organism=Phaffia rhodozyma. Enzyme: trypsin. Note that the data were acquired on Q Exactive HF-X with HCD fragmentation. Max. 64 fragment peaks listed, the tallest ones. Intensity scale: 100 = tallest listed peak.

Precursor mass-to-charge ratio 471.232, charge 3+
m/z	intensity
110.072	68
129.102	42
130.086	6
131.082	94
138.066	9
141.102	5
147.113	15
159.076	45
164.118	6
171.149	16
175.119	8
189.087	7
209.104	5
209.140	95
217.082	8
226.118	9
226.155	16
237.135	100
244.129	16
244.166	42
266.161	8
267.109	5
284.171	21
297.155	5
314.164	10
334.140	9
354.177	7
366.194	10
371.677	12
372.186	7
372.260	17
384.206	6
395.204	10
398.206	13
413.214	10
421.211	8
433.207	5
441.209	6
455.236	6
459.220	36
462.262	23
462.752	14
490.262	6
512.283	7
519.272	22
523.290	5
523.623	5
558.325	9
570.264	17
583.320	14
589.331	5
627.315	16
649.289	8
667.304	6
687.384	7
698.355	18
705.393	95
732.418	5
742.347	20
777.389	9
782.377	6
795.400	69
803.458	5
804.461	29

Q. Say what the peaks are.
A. 110.072 -> immonium H, 129.102 -> y(1)-H2O, 130.086 -> y(1)-NH3, 131.082 -> a(2), 147.113 -> y(1), 159.076 -> b(2), 266.161 -> y(2)-H2O, 284.171 -> y(2), 395.204 -> y(3)-H2O, 398.206 -> y(7)++, 413.214 -> y(3), 441.209 -> internal SEK(gg)-H2O, 459.220 -> internal SEK(gg), 512.283 -> y(4), 519.272 -> y(8)++, 583.320 -> y(5), 627.315 -> y(10)++, 777.389 -> y(7)-H2O, 795.400 -> y(7)

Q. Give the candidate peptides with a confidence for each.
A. SASEK(gg)PDAVEHK (firm, 99%)

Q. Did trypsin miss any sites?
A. No, none.

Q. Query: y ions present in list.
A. y1, y2, y3, y4, y5, y7, y8 and y10.

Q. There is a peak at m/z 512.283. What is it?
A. The ion y(4) accounts for m/z 512.283: the last 4 residues (VEHK), charge 1+.

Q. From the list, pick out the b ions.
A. b2.